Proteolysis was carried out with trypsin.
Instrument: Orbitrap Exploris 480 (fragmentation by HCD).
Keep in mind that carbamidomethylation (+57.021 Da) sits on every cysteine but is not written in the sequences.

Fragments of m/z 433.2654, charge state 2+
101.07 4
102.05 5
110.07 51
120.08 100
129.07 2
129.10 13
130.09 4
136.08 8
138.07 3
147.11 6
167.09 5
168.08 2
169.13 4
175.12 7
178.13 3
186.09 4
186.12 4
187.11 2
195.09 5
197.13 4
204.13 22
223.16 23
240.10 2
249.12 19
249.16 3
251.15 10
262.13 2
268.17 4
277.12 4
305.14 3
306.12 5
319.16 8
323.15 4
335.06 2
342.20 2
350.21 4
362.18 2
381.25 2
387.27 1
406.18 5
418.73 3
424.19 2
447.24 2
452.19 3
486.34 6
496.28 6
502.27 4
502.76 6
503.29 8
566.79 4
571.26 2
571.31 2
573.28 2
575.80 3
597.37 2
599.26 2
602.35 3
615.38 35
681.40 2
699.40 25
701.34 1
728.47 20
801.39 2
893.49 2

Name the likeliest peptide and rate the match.
HIEVIVR, probability 99%

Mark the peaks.
imm(H) 110.07, y5 615.38, a2 223.16, y6 728.47, b2 251.15, y1 175.12, y4 486.34, imm(E) 102.05, b3-H2O 362.18, internal IEV 342.20, y5-H2O 597.37, y3 387.27

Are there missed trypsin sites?
None present.

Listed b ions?
b2.

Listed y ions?
y1, y3, y4, y5 and y6.

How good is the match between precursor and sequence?
Theoretical m/z 433.2663; mass error -2.2 ppm.